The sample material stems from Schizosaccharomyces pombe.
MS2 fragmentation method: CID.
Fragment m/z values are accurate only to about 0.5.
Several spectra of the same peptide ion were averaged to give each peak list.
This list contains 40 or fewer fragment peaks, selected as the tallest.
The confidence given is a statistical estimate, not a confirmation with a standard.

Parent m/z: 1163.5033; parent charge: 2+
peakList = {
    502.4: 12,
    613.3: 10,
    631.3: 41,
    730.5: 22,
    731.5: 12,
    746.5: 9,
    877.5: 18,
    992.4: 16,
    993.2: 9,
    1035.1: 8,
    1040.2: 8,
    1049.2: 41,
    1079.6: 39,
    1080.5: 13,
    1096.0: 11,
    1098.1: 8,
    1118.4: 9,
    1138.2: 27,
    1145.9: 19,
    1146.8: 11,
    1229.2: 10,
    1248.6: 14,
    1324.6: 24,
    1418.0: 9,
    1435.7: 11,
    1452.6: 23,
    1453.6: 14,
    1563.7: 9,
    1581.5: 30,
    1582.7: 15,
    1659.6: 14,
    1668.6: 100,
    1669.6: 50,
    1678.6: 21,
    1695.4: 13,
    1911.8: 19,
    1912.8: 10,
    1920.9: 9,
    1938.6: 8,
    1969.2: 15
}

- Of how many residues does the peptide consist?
  Length: 20 residues.

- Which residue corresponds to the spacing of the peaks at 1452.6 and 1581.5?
  The separation is 128.9, consistent with glutamate (E) at residue mass 129.0.

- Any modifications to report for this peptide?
  No, none to report.

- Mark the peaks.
  502.4 is y(4) | 631.3 is y(5) | 730.5 is y(6) | 877.5 is y(7) | 992.4 is y(8) | 1079.6 is y(9) | 1452.6 is y(12) | 1581.5 is y(13) | 1668.6 is y(14) | 1911.8 is y(16) | 1049.2 is y(18)^2+ | 1118.4 is b(10) | 1695.4 is b(15) | 613.3 is y(5)-H2O | 1435.7 is y(12)-NH3 | 1563.7 is y(13)-H2O | 1229.2 is b(11)-H2O | 1678.6 is b(15)-NH3 | 731.5 is y(6) isotope | 1080.5 is y(9) isotope | 1453.6 is y(12) isotope | 1582.7 is y(13) isotope | 1669.6 is y(14) isotope | 1912.8 is y(16) isotope

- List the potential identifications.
  NDQGGWSEEDESDFVELLEK (confidence 0.99)

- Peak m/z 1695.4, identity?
  The ion observed at m/z 1695.4 is b(15). It represents the first 15 residues (NDQGGWSEEDESDFV), charge 1+.

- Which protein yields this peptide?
  Vacuolar transporter chaperone complex subunit 4 (vtc4, P78810), residues 33 to 52.

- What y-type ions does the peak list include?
  y4, y5, y6, y7, y8, y9, y12, y13, y14, y16 and y18.

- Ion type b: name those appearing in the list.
  b10 and b15.